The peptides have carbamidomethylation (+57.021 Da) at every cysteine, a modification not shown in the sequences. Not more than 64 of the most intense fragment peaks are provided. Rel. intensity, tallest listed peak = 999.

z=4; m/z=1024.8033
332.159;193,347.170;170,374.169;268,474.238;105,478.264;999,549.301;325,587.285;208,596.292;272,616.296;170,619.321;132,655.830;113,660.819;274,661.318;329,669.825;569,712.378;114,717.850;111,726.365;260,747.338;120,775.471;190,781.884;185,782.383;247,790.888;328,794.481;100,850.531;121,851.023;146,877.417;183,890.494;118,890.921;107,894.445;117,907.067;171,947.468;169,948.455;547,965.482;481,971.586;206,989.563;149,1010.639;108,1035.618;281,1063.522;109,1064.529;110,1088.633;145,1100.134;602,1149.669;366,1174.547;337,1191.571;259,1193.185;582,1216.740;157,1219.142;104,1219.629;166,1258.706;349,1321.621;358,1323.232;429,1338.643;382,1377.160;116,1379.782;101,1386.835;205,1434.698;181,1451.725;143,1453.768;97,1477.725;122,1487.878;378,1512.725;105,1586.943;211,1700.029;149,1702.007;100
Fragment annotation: {"y4+": 478.264, "y20++": 1100.134, "y22++": 1193.185, "b12++": 669.825, "b9-NH3+": 948.455, "b9+": 965.482, "y24++": 1323.232, "b12+": 1338.643, "y14+": 1487.878, "y21++": 1149.669, "b12-NH3+": 1321.621, "y23++": 1258.706, "b11-NH3+": 1174.547, "b12-NH3++": 661.318, "b14++": 790.888, "y5+": 549.301, "y19++": 1035.618, "b12-H2O++": 660.819, "b11++": 596.292, "int(PEF)": 374.169, "b13++": 726.365, "b11+": 1191.571, "b14-NH3++": 782.383, "y15+": 1586.943, "b11-H2O++": 587.285, "y18++": 971.586, "y13+": 1386.835, "int(APY)": 332.159, "y7+": 775.471, "b14-H2O++": 781.884, "b8-NH3+": 877.417, "b13-NH3+": 1434.698, "y17++": 907.067, "b3+": 347.170, "int(PEFIE)": 616.296, "b9-H2O+": 947.468, "y11+": 1216.740, "y9+": 989.563, "y16+": 1700.029, "y10+": 1088.633, "b13+": 1451.725, "int(PIHAEA)": 619.321, "y16++": 850.531, "int(PEFIEM)": 747.338, "y8+": 890.494, "b8+": 894.445, "b13-NH3++": 717.850, "b16-H2O++": 890.921, "b9-H2O++": 474.238, "y25++": 1379.782}
Best hit: QFAPIHAEAPEFIEMSVEQEILVTGIKVVDLLAPYAK (near certain, 99%)
Elemental formula: C190H299N43O55S
Monoisotopic mass: 4095.1642 Da
Mass error: +4.8 ppm
Matched intensity: 89%
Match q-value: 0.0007
From protein: ATP synthase F(1) complex catalytic subunit beta, mitochondrial (Atp5f1b, P56480)
Position in protein: 162-198
Measured neutral mass: 4095.184 Da
Order not fixed by the main ion series: Q1-A3, P4-E8, P10-E11, G25-I26, P34-K37

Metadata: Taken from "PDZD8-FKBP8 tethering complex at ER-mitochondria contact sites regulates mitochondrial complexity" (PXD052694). Sample origin: Mus musculus. Cleavage enzyme: trypsin. The instrument used was Q Exactive.